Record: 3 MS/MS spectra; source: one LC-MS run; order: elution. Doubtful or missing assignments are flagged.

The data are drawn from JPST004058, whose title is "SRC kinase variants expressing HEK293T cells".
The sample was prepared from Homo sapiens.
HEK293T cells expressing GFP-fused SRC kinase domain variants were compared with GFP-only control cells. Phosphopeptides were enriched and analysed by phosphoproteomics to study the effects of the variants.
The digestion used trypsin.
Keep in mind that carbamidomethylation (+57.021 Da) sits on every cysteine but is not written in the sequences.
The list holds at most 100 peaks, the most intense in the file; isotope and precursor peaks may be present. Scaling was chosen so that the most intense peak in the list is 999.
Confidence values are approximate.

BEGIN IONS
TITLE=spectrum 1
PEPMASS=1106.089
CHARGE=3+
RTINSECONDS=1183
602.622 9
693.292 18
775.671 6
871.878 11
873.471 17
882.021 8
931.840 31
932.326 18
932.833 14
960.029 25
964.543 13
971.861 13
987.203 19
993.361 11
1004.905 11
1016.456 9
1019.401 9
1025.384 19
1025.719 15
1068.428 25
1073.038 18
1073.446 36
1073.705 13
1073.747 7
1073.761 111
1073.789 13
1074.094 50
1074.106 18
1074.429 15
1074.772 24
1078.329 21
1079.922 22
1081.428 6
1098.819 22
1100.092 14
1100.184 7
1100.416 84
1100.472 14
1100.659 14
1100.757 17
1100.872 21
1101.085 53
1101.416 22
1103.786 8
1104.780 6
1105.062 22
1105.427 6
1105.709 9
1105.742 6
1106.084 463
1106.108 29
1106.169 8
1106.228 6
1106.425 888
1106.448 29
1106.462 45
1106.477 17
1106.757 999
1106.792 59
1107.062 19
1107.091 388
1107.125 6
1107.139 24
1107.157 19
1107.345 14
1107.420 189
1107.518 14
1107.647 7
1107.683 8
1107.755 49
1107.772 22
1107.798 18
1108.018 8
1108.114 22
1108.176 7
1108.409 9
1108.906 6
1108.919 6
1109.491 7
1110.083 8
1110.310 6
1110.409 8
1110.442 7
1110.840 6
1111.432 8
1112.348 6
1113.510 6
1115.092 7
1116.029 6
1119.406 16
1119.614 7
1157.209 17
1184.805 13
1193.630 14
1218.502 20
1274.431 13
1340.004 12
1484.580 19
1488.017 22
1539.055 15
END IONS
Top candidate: ELVGDTGSQEGDHEPSGSETEEDTSS[+79.9663]S[+79.9663]PHR
Match confidence: 10%
Other candidates: ELVGDTGSQEGDHEPSGS[+79.9663]ETEEDTSSS[+79.9663]PHR (10%); ELVGDTGSQEGDHEPSGSETEEDTS[+79.9663]SS[+79.9663]PHR (10%); ELVGDTGSQEGDHEPS[+79.9663]GSETEEDTSSS[+79.9663]PHR (5%)
Ions assigned, taking the likeliest candidate:
931.840,y16(2+)
1016.456,b10
1025.384,y28(3+)
1025.719,y28(3+) isotope
1073.446,prec-H3PO4(3+)
1100.092,prec-H2O(3+)
1100.416,prec-NH3(3+)
1100.757,prec-NH3(3+) isotope
1101.085,prec-NH3(3+) 2nd isotope
1101.416,prec-NH3(3+) 3rd isotope
1106.084,prec(3+)
1488.017,y27(2+)

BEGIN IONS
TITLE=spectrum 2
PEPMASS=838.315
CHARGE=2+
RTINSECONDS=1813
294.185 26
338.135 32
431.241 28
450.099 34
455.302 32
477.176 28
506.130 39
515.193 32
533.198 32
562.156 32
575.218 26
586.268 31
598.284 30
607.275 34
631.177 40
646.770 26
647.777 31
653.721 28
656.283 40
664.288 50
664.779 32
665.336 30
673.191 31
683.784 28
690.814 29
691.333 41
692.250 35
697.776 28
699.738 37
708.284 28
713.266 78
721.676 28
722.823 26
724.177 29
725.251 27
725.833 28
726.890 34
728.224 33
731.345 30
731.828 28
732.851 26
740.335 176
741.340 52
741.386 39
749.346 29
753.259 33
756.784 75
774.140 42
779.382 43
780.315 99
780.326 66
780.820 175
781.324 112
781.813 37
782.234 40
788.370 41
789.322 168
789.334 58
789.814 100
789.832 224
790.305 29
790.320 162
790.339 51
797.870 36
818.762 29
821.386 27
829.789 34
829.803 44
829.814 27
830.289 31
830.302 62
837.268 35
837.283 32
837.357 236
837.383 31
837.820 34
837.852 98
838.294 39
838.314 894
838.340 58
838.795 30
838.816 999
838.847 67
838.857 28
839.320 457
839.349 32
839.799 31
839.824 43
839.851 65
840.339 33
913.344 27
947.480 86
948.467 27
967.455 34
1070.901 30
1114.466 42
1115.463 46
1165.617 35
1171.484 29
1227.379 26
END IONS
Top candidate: YSSS[+79.9663]GS[+79.9663]PANSFHFK
Match confidence: 70%
Other candidates: YSS[+79.9663]SGS[+79.9663]PANSFHFK (25%)
Ions assigned, taking the likeliest candidate:
294.185,y2
338.135,b3
431.241,y3
562.156,b5
631.177,b6-H3PO4
664.288,y12-H3PO4(2+)
665.336,y5
713.266,y12(2+)
728.224,b7-H3PO4
756.784,y13(2+)
779.382,y6
789.322,prec-H3PO4(2+)
829.803,prec-NH3(2+)
830.302,prec-NH3(2+) isotope
838.314,prec(2+)
838.816,prec(2+) isotope
839.320,prec(2+) 2nd isotope
839.824,prec(2+) 3rd isotope
947.480,y8
1114.466,y9
1115.463,y9 isotope
1171.484,y10
1227.379,b11-H2O

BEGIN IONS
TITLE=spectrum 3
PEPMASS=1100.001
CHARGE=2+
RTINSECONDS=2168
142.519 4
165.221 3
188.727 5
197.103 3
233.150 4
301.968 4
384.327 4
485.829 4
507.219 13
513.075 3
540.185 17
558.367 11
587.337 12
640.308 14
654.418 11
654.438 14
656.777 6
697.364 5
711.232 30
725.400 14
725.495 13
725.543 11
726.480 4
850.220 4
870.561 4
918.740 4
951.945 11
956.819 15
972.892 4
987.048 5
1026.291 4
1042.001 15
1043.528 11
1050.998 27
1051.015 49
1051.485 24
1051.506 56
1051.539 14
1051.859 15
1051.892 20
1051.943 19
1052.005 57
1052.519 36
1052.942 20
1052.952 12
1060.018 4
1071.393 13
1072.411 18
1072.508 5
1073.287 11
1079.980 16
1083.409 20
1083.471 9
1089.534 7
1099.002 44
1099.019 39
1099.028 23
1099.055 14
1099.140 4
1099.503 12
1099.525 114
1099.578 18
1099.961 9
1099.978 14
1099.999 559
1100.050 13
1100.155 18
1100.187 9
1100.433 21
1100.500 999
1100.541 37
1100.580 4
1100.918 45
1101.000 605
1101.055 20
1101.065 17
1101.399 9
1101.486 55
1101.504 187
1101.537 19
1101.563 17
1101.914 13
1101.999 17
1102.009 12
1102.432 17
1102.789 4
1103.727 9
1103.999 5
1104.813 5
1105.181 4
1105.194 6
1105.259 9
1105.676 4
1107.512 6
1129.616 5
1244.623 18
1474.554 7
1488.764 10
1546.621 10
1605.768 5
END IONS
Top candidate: KAGS[+79.9663]DGDIMDSSTEAPPISIK
Match confidence: 90%
Modified residues: phosphorylation on S4 | Monoisotopic mass: 2197.9814 Da
Ions assigned:
654.418,y6
711.232,b7
1051.015,prec-H3PO4(2+)
1099.999,prec(2+)
1129.616,y11
1244.623,y12
1474.554,b14
1488.764,y14